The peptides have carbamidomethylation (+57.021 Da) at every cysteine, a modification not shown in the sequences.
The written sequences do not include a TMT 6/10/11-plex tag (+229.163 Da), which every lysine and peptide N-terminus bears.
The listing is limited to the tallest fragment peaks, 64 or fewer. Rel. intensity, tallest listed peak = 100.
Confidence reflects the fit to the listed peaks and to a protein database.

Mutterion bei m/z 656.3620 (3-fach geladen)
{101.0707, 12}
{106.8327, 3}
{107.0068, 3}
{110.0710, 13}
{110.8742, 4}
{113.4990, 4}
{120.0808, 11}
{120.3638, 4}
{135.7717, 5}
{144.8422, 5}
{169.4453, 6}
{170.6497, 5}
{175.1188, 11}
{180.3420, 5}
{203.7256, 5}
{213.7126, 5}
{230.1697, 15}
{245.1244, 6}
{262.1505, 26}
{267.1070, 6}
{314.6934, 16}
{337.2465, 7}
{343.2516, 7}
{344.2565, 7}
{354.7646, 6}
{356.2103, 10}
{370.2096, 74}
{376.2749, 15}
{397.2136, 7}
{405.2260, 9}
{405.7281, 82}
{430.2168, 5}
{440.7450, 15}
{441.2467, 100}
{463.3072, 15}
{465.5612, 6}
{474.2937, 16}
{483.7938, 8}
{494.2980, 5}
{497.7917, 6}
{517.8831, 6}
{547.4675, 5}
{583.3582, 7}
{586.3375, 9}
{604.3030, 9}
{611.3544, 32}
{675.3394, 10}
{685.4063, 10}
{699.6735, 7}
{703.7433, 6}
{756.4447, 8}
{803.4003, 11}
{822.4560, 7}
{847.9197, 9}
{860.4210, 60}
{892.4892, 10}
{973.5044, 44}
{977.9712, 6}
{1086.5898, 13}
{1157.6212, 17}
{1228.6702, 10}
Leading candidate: LMHQAALLGQALNDSR
Chance of being right: 50%
Other candidates: LMHQAALLGQAVQDSR (confidence 40%)
Different peptides fit this precursor.
Measured neutral mass: 1966.064 Da
Assigned peaks, assuming the first: 441.2467 -> b_6^2+; 405.7281 -> b_5^2+; 370.2096 -> b_4^2+; 860.4210 -> y_8; 973.5044 -> y_9; 611.3544 -> b_3; 262.1505 -> y_2; 1157.6212 -> y_11; 474.2937 -> b_2; 230.1697 -> tag ion; 110.0710 -> Imm-H; 1086.5898 -> y_10; 101.0707 -> Imm-Q; 175.1188 -> y_1; 803.4003 -> y_7; 675.3394 -> y_6; 1228.6702 -> y_12; 604.3030 -> y_5; 397.2136 -> b_5-NH3^2+; 583.3582 -> a_3; 343.2516 -> b_1; 245.1244 -> y_2-NH3; 497.7917 -> b_7^2+

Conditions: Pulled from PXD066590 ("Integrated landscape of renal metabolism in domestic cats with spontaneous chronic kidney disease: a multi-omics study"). Organism(s): Felis catus. Recorded for this sample: material: kidney medulla. The digestion used trypsin. These spectra were measured on Orbitrap Fusion Lumos.